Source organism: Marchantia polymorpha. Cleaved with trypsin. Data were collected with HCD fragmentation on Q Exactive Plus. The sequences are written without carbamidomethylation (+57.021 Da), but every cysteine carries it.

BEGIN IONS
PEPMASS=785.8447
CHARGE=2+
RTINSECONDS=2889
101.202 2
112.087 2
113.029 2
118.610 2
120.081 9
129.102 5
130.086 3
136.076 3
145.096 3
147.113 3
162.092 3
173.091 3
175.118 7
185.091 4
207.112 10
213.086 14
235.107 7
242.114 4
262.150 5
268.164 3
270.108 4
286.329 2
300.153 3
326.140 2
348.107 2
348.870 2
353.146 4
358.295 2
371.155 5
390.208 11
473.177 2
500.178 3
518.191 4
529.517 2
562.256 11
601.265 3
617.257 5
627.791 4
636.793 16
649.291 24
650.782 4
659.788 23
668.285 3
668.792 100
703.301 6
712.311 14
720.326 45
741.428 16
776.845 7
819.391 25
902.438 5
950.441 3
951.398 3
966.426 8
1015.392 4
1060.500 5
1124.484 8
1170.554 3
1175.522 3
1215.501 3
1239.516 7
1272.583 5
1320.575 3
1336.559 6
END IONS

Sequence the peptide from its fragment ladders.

Precursor record: m/z 785.8447 | charge 2+ | neutral mass 1569.675 Da.

The y series goes from the C-terminus, and its starting value is water plus a proton (19.018):
y1 175.118: +156.100 = R
y2 262.150: +87.032 = S
y3 390.208: +128.058 = Q
y5 562.256: +172.048 = a gap consistent with D + G
y6 649.291: +87.035 = S
y7 720.326: +71.035 = A
y8 819.391: +99.065 = V
y9 966.426: +147.035 = M(+15.99)
y11 1124.484: +158.058 = a gap consistent with A + S, or G + T
y12 1239.516: +115.032 = D
y13 1336.559: +97.043 = P
From the last y ion up to MH+: 234.12 = a gap consistent with H + P

From these steps alone: <gap 234.12>PD<gap 158.058>M(ox)VAS<gap 172.048>QSR.

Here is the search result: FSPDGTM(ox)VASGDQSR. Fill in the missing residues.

234.12 Da is FS, whose residues add up to 234.100.
158.058 Da is GT, whose residues add up to 158.069.
172.048 Da is GD, whose residues add up to 172.048.
Calculated mass 1569.673 Da; observed 1569.675 Da.

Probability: 99%
Explained peaks: Imm-R-NH3 at 112.09, Imm-F at 120.08, y1+ at 175.12, int. SP at 185.09, a2+ at 207.11, int. PD at 213.09, b2+ at 235.11, y2+ at 262.15, int. PDG at 270.11, int. PDGT at 371.16, y3+ at 390.21, int. PDGTM(ox) at 518.19, y5+ at 562.26, int. PDGTM(ox)V at 617.26, y13-CH4SO++ at 636.79, y6+ at 649.29, y13-H2O++ at 659.79, y13++ at 668.79, y7-NH3+ at 703.30, y14++ at 712.31, y7+ at 720.33, precursor-H2O++ at 776.85, y8+ at 819.39, y9+ at 966.43, y11-CH4SO+ at 1060.50, y11+ at 1124.48, y12-CH4SO+ at 1175.52, y12+ at 1239.52, y13-CH4SO+ at 1272.58, y13+ at 1336.56